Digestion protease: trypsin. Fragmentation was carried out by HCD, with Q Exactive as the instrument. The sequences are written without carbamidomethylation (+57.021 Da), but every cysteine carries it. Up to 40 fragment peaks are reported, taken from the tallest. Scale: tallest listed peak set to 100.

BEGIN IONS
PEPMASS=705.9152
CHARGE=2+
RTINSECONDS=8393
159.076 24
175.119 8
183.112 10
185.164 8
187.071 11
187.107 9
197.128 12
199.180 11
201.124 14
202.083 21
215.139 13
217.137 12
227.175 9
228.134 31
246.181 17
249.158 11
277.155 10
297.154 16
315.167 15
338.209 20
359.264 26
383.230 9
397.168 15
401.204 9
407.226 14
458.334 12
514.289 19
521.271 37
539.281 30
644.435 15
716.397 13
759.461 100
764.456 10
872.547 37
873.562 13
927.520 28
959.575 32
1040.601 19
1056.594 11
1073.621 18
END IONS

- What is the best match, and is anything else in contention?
  #1 (pyro)-QILNSLDSVVLVK | 99%

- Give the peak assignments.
  759.461 = y7, 521.271 = b5-H2O, 872.547 = y8, 959.575 = y9, 228.134 = LN internal, 539.281 = b5, 359.264 = y3, 202.083 = NS internal, 338.209 = b3, 1073.621 = y10, 246.181 = y2, 297.154 = LNS-H2O internal, 315.167 = LNS internal, 644.435 = y6, 201.124 = SL internal, 458.334 = y4, 197.128 = a2, 199.180 = IL-CO internal, 1056.594 = y10-NH3, 183.112 = SL-H2O internal, 401.204 = DSVV internal, 187.107 = SV internal, 227.175 = IL internal

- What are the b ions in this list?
  b3 and b5.

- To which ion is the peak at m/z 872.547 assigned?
  Ion y8 is the peak at m/z 872.547: the last 8 residues (LDSVVLVK), charge 1+.

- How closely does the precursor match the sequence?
  Error in ppm: +2.0 (calculated m/z 705.9138).